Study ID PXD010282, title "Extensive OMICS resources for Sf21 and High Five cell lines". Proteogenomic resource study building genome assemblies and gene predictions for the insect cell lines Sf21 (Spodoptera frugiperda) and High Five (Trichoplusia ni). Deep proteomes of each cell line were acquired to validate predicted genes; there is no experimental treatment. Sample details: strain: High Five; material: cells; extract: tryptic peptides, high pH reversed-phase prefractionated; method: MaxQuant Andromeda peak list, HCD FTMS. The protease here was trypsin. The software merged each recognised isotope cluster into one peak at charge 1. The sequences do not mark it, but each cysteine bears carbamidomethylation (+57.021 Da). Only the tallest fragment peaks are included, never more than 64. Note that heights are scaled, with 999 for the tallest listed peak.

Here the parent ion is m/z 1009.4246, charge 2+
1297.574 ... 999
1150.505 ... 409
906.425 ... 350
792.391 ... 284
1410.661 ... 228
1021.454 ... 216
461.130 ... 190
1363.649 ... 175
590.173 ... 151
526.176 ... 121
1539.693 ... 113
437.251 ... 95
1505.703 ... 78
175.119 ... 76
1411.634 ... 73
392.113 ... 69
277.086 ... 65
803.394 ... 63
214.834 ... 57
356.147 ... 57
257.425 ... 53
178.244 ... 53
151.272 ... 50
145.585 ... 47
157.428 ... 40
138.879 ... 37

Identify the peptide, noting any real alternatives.
ESDM(+15.99)ELFEDNPEEYVR
Certainty: 0.99

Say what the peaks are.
{"1297.574": "y10", "1150.505": "y9", "792.391": "y6", "1410.661": "y11", "1021.454": "y8", "461.130": "b4-H2O", "590.173": "b5-H2O", "1539.693": "y12", "437.251": "y3", "175.119": "y1", "392.113": "int(DM(+15.99)E)", "277.086": "int(M(+15.99)E)", "356.147": "int(PEE)"}

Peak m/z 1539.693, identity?
The peak at m/z 1539.693 belongs to y12, i.e. the last 12 residues (ELFEDNPEEYVR), charge 1+.